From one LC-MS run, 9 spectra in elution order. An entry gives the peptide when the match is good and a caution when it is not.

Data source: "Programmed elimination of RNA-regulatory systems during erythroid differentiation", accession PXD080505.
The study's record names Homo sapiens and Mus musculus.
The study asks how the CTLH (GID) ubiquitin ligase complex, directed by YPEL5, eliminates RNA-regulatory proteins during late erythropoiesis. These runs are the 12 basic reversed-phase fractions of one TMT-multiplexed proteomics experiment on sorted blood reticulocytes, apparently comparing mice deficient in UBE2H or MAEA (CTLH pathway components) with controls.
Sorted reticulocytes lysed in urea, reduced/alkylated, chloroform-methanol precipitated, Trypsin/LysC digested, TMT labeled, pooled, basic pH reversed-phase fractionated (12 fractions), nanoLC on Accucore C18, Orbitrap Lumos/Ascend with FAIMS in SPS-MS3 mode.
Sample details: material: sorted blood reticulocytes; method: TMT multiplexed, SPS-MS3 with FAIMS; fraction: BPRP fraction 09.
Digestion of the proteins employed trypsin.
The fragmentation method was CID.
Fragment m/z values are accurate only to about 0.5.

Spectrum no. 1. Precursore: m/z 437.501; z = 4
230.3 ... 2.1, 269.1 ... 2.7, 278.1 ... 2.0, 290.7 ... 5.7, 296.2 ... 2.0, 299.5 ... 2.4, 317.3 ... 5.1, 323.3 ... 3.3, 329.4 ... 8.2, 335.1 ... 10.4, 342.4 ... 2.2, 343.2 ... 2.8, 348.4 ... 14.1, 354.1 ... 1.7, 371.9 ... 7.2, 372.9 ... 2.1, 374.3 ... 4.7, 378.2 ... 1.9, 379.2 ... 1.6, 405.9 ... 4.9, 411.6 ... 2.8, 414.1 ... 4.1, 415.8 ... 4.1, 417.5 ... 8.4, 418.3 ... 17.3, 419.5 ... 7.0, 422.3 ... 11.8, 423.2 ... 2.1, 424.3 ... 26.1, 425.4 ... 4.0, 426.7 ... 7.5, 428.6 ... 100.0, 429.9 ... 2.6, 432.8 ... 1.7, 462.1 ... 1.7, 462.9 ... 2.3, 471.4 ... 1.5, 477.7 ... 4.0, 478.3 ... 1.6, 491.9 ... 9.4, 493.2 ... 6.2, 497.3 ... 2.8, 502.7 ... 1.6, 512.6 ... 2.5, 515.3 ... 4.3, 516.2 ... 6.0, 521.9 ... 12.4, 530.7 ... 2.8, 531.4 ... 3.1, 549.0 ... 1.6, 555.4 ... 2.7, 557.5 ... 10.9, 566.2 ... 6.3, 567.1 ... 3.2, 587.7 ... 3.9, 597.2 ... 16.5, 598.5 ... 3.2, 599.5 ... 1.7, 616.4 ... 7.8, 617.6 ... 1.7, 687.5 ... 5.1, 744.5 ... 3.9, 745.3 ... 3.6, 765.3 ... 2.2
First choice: [TMT6plex]-LATTAGHTPLHTAAR - confident, 99%
Bond coverage: 8 of 14
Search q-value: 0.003
Measured neutral mass: 1745.975 Da
Assigned peaks: b1 at 343.2; y4 at 418.3; b8++ at 491.9; b3 at 515.3; y10-H2O++ at 521.9; y5 at 555.4; y11-H2O++ at 557.5; b10++ at 597.2; b4 at 616.4; b4 M+1 at 617.6; b5 at 687.5; b6 at 744.5

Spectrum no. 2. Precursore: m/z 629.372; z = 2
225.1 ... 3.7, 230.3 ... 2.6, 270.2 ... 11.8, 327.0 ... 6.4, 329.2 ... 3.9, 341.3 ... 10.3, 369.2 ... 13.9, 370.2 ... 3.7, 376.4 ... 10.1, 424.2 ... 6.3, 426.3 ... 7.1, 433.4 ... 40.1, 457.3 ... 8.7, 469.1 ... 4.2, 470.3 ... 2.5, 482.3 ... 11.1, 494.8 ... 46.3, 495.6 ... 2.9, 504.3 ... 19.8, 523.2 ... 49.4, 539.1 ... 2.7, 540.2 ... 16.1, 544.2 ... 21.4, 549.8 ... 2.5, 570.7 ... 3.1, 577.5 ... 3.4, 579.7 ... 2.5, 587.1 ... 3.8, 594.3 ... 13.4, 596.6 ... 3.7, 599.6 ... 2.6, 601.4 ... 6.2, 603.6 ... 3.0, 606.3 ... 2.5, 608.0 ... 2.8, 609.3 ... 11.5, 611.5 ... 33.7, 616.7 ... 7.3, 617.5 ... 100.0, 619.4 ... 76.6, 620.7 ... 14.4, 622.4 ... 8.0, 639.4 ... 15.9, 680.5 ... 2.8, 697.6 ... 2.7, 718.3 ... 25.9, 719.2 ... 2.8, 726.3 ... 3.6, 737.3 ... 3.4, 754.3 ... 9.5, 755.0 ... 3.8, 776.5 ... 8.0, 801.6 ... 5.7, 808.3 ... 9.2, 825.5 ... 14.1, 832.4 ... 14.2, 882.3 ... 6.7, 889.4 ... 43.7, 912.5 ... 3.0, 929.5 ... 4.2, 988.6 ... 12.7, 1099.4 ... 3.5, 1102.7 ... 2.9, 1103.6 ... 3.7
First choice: VAVVGNVDAGK[TMT6plex] - confident, 99%
Bond coverage: 9 of 10
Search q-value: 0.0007
Measured neutral mass: 1256.729 Da
Assigned peaks: b3 at 270.2; a4 at 341.3; b4 at 369.2; b4 M+1 at 370.2; y1 at 376.4; b5 at 426.3; y2 at 433.4; y8++ at 494.8; y3 at 504.3; b6 at 540.2; y9++ at 544.2; y4-H2O at 601.4; y4 at 619.4; b7-NH3 at 622.4; b7 at 639.4; y5 at 718.3; y5 M+1 at 719.2; b8 at 754.3; b9-NH3 at 808.3; b9 at 825.5; y6 at 832.4; b10 at 882.3; y7 at 889.4; y8 at 988.6

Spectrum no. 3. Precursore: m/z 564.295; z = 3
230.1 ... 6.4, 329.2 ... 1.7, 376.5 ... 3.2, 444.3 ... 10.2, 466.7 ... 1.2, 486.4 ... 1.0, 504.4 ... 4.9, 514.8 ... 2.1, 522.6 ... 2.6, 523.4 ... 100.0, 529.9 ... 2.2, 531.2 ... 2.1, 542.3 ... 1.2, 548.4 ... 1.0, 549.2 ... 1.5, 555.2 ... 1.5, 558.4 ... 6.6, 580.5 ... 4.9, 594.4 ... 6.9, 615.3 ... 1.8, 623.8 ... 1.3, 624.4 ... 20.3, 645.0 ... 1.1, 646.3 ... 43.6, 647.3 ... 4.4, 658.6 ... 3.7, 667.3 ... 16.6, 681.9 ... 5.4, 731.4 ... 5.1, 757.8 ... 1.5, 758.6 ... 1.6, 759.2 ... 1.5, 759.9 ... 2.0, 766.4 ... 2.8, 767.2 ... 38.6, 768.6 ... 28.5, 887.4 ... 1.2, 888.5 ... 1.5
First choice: [TMT6plex]-VDSDLYNEQK[TMT6plex] and a sodium ion in place of a proton (+21.982 Da), position not fixed by the fragments - fairly confident, 90%
Measured neutral mass: 1689.863 Da
Assigned peaks: b2 at 444.3; y2 at 504.4; y6++ at 523.4; b3 at 531.2; p-H2O+++ at 558.4; b8++ at 594.4; y8++ at 624.4; b4 at 646.3; b4 M+1 at 647.3; b9++ at 658.6; y9++ at 681.9

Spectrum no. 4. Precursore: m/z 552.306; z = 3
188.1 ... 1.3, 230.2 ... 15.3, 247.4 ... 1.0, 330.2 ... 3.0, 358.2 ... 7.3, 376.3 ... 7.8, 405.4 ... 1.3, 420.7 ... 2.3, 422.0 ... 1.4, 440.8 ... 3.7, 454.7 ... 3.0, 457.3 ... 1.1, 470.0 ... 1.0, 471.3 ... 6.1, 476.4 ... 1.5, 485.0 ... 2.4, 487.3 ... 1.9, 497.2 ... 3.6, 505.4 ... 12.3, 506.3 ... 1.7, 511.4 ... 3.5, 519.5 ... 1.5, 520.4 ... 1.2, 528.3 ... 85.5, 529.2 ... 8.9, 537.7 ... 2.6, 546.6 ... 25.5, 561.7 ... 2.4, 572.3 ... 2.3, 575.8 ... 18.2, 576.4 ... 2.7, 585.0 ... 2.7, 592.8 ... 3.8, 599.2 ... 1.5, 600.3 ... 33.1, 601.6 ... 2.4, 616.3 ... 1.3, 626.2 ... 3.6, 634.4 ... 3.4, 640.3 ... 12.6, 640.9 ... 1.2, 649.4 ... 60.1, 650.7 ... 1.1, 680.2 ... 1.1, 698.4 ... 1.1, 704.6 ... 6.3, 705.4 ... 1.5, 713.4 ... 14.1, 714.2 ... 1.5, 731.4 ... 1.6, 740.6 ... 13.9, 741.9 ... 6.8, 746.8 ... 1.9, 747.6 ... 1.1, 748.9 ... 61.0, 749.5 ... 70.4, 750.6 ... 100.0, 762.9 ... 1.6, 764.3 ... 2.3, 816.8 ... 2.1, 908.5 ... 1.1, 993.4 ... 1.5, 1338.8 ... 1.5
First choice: no confident match
Measured neutral mass: 1653.896 Da

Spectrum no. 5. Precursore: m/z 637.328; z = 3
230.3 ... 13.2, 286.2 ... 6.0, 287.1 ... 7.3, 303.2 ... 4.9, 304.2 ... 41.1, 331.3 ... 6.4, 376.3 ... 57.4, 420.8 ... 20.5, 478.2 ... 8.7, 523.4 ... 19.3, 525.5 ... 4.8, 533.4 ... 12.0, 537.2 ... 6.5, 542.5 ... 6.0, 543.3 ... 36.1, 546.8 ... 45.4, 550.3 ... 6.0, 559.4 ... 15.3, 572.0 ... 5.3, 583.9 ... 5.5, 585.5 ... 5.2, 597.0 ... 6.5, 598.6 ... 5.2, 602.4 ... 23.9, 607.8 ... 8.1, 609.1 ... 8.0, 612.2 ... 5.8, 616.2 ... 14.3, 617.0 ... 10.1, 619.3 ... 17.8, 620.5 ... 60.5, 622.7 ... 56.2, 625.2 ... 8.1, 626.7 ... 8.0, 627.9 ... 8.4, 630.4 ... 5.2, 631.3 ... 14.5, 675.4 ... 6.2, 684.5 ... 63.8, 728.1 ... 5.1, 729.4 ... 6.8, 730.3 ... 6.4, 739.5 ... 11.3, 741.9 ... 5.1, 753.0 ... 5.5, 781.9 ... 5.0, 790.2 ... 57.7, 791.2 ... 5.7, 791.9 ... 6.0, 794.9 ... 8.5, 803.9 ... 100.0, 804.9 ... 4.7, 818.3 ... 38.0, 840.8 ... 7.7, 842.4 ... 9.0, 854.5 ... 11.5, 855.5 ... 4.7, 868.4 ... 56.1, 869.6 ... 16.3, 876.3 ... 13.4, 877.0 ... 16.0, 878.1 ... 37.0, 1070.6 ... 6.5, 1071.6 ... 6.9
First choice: [TMT6plex]-TPDSVIIDSLGQEER with a sodium ion in place of a proton (+21.982 Da) (unlocalised) - fairly confident, 90%
Measured neutral mass: 1908.962 Da
Assigned peaks: y2-H2O at 286.2; y2-NH3 at 287.1; a1 at 303.2; y2 at 304.2; b1 at 331.3; y7++ at 420.8; y8++ or b7++ at 478.2; b3 at 543.3; a4 at 602.4; b4 at 630.4; y12++ at 684.5; b5 at 729.4; y13++ at 741.9; y14++ at 790.2; b13-H2O++ at 794.9; b13++ at 803.9; b6 at 842.4; b14++ at 868.4; b8 at 1070.6

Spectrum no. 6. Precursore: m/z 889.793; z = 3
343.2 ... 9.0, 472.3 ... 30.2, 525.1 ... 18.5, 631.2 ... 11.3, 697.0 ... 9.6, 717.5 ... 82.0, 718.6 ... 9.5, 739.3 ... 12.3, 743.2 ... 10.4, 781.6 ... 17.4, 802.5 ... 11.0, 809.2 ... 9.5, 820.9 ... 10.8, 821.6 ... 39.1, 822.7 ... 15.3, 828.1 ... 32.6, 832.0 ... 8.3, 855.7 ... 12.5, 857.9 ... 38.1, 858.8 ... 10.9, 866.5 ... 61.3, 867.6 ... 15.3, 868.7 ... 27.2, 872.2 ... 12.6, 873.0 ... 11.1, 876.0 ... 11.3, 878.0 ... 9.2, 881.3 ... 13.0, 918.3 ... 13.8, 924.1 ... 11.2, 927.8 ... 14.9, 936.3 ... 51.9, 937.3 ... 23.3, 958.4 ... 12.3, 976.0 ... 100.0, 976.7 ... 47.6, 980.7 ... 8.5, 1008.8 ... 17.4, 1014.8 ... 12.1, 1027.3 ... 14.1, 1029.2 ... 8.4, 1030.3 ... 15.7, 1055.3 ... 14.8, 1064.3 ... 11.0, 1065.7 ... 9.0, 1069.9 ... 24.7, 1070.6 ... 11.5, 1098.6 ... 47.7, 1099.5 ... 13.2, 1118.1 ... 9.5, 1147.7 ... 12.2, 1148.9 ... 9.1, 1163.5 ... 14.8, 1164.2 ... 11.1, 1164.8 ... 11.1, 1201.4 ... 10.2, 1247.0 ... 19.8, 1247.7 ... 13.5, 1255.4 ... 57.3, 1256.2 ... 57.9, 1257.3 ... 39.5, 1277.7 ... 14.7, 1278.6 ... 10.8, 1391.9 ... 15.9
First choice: [TMT6plex]-IEGYEDQVLITEHGDLGNGK[TMT6plex] with a sodium ion in place of a proton (+21.982 Da); the site is not settled - fairly confident, 90%
Measured neutral mass: 2666.357 Da
Assigned peaks: b1 at 343.2; b2 at 472.3; y8++ at 525.1; y5 at 717.5; y5 M+1 at 718.6; y13++ at 802.5; b5 at 821.6; b5 M+1 at 822.7; y14++ at 866.5; y15++ at 924.1; b6 at 936.3; b6 M+1 at 937.3; b15++ at 976.0; y18++ at 1098.6; b18++ at 1118.1; y19++ or b8 at 1163.5; y11 at 1391.9

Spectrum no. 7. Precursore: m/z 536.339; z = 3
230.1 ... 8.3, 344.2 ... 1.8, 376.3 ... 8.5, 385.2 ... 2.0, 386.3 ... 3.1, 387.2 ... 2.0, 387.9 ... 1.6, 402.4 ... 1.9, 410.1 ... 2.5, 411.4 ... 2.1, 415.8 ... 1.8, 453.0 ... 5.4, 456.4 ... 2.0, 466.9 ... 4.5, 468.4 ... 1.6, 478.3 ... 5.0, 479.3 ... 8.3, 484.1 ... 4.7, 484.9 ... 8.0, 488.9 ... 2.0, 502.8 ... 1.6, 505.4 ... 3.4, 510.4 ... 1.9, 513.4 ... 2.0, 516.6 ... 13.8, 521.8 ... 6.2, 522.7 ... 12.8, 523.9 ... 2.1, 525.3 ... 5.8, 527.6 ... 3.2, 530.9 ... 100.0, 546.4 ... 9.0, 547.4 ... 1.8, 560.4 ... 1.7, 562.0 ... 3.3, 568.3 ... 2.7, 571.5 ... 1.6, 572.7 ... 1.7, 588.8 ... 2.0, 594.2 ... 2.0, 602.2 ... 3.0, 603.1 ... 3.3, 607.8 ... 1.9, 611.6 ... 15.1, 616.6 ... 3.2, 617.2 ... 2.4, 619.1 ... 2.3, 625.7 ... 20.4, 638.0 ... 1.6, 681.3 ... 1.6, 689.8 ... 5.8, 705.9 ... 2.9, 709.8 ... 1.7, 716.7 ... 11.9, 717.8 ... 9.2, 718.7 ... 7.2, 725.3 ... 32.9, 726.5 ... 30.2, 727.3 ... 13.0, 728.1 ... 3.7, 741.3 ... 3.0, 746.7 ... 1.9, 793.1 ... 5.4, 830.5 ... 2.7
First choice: [TMT6plex]-RVLQALEGLK[TMT6plex] with a sodium ion in place of a proton (+21.982 Da); the site is not settled - fairly confident, 90%
Measured neutral mass: 1605.995 Da
Assigned peaks: y1 at 376.3; b1 at 386.3; y7++ at 505.4; b7-H2O++ or b7-NH3++ at 522.7; y3 at 546.4; y3 M+1 at 547.4; y8++ at 562.0; y9++ at 611.6; b9++ at 616.6

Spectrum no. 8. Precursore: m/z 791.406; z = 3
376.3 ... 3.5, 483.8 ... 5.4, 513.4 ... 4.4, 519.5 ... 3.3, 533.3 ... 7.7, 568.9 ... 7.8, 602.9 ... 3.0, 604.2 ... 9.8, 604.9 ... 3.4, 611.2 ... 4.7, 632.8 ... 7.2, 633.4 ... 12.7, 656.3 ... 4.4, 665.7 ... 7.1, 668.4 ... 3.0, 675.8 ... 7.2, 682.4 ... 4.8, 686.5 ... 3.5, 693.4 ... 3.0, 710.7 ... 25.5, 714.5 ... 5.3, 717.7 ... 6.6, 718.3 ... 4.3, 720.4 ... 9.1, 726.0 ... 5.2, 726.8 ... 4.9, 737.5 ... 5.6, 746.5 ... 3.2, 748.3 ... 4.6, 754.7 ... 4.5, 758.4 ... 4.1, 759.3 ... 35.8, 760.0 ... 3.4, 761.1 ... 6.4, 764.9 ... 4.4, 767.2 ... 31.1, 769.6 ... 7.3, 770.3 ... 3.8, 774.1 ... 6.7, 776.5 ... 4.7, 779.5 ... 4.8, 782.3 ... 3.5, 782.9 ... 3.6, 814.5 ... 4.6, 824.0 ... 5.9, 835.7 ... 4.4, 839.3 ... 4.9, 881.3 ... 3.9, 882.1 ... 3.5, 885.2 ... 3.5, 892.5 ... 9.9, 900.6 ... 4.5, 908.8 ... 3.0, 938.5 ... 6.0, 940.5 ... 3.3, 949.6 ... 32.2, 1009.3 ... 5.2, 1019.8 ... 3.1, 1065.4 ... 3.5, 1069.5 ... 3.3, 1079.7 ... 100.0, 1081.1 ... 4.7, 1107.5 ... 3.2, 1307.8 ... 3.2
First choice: [TMT6plex]-AVEHADGGVAAGVAVLDNPYPV plus a sodium ion in place of a proton (+21.982 Da), site not determined - fairly confident, 90%
Measured neutral mass: 2371.196 Da
Assigned peaks: b11++ at 604.2; b12++ at 632.8; b13++ at 682.4; b5-NH3 at 720.4; b15++ at 767.2; b16++ at 824.0; y7 at 839.3; b17++ at 892.5; b18++ at 949.6; y9 at 1009.3; b9 at 1065.4; b20++ at 1079.7

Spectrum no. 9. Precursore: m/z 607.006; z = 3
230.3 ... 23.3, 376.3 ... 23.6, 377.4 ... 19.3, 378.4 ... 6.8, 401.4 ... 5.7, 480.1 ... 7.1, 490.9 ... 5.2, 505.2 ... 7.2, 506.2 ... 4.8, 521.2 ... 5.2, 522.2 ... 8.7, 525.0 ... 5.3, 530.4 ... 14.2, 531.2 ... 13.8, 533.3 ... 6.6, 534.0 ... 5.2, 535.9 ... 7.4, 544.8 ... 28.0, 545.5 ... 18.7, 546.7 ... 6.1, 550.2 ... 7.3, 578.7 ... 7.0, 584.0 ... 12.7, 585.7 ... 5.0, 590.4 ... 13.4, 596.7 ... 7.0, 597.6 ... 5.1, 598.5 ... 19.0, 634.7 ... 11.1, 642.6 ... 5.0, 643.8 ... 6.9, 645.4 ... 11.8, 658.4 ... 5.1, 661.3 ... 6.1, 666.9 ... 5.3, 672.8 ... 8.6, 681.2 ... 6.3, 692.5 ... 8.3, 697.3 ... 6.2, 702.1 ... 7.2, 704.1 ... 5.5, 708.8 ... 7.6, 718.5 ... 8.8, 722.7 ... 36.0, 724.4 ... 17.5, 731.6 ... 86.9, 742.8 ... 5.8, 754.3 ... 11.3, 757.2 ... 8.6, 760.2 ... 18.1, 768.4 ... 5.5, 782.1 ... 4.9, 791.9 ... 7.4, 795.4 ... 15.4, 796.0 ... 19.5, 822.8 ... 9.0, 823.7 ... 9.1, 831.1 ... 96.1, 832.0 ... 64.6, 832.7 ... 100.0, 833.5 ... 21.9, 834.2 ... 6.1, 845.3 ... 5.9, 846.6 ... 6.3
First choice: [TMT6plex]-AASAPYFEILEK[TMT6plex] + a sodium ion in place of a proton (+21.982 Da) (site open) - fairly confident, 90%
Measured neutral mass: 1817.996 Da
Assigned peaks: y1 at 376.3; y2 at 505.2; b4 at 530.4; b8++ at 544.8; y8++ at 645.4; b11++ at 722.7; y10++ at 724.4; y4 at 731.6; y11++ at 760.2